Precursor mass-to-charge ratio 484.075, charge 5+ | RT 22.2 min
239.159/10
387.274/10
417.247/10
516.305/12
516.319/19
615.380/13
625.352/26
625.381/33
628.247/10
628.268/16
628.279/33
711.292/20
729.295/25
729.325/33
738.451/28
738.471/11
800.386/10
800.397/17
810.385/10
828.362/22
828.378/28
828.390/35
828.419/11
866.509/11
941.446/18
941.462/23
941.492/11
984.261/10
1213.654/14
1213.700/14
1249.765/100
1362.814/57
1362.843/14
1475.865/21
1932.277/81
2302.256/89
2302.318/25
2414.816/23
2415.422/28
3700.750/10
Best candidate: IPDRSGDTVLIGAVRGGHVEIVR (0.90)
PTMs: none
Formula: C104H178N34O32
Monoisotopic mass: 2415.3346 Da
Matched intensity: 22%
Cleavages seen: 6 of 22
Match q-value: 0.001
Measured neutral mass: 2415.339 Da
Order taken from the database: I1-V9, G12-H18, I21-R23
Matched peaks: y13 at 1362.814, y14^2 at 738.451, y12^2 at 625.352, b9 at 941.462, y14 at 1475.865, y4 at 516.319, internal PDRSGD at 628.268, y5 at 615.380, y12^3 at 417.247, y3 at 387.274

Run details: The analysed material came from Homo sapiens. Experimental condition: run type: fraction series; strain: IHW09043; material: HLA-homozygous B lymphoblastoid cells; medium: RPMI with 15% fetal bovine serum and sodium pyruvate; extract: HLA-DQ-bound peptides (SPVL3 antibody affinity eluate); fraction: RP-HPLC fraction 21. No protease step here; the peptides were measured undigested. Data acquired on TripleTOF 5600.